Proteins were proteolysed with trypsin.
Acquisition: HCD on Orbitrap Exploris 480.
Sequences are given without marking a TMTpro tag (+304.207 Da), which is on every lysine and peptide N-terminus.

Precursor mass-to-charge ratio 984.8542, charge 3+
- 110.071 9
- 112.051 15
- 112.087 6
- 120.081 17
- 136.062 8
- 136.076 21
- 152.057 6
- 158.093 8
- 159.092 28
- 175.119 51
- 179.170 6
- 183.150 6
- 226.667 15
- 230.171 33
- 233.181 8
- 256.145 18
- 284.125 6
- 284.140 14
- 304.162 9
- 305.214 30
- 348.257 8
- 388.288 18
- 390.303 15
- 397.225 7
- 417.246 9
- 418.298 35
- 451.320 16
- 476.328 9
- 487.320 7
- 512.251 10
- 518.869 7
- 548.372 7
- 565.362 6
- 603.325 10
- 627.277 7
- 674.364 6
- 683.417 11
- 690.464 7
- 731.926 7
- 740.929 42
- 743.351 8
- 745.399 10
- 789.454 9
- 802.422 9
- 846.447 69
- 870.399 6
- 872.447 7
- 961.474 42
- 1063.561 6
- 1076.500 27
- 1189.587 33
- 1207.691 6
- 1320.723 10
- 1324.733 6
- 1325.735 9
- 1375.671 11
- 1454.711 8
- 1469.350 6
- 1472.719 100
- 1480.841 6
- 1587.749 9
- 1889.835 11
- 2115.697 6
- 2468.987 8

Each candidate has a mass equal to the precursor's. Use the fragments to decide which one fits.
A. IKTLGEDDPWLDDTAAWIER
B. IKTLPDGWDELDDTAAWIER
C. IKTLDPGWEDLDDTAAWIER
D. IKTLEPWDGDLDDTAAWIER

Option A.

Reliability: very high, 99%
Assigned peaks:
y1	175.119
y2	304.162
y3	417.246
y4	603.325
y5	674.364
y6	745.399
y7	846.447
y8	961.474
y9	1076.500
y10	1189.587
y11	1375.671
y12	1472.719
y13	1587.749
b1	418.298
b3^2	476.328
b7^2	683.417
b8	1480.841
b8^2	740.929
b9^2	789.454
y1-NH3	158.093
y12-H2O	1454.711
b8-H2O^2	731.926
a1	390.303
internal-PW-CO	256.145
internal-PW	284.140
internal-PWL	397.225
internal-DPWL	512.251
internal-PWLDD	627.277
immonium R-NH3	112.087
immonium W	159.092
tag ion	305.214